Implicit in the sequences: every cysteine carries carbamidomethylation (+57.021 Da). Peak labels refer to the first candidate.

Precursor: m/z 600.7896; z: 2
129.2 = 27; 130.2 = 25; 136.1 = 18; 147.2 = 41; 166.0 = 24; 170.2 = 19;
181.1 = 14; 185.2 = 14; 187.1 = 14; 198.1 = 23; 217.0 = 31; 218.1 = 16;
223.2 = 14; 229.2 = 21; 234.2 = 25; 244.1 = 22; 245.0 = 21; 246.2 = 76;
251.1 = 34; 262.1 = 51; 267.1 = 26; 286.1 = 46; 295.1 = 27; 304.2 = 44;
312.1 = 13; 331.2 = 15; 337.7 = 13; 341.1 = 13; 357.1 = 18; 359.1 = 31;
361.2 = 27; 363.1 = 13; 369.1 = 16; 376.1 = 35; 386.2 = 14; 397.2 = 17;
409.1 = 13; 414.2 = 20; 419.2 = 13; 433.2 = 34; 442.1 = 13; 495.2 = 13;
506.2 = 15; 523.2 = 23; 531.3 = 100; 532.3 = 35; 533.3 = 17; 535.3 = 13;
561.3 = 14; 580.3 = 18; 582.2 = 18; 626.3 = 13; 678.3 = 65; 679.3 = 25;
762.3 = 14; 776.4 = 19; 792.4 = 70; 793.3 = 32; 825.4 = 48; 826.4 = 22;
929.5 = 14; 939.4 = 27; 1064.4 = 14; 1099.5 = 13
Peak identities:
| m/z | ion |
|---|---|
| 147.2 | y1+ |
| 246.2 | y2+ |
| 361.2 | y3+ |
| 531.3 | y5+ |
| 678.3 | y6+ |
| 825.4 | y7+ |
| 939.4 | y8+ |
| 262.1 | b2+ |
| 376.1 | b3+ |
| 523.2 | b4+ |
| 129.2 | y1-H2O+ |
| 244.1 | b2-H2O+ |
| 359.1 | b3-NH3+ |
| 506.2 | b4-NH3+ |
| 234.2 | a2+ |
| 495.2 | a4+ |
| 532.3 | y5+ M+1 |
| 679.3 | y6+ M+1 |
| 826.4 | y7+ M+1 |
Rank 1: M(ox)NNFFGLDVK
Posterior probability: 99%
PTMs: oxidation on M1 | Monoisotopic mass: 1199.5645 Da | Mass error: +0.1 ppm | Matched intensity: 43% | Backbone bonds with an ion: 7 of 9 | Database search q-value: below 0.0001 | Species: Trichodesmium erythraeum | Measured neutral mass: 1199.565 Da

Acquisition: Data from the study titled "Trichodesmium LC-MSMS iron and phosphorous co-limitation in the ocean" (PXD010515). Source species: Trichodesmium erythraeum IMS101. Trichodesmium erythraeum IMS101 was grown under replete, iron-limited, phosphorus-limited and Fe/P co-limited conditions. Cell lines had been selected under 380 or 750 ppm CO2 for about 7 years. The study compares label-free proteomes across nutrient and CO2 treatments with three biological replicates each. Proteolytic enzyme: trypsin. MS instrument: Orbitrap Fusion. Fragment m/z values are accurate only to about 0.5.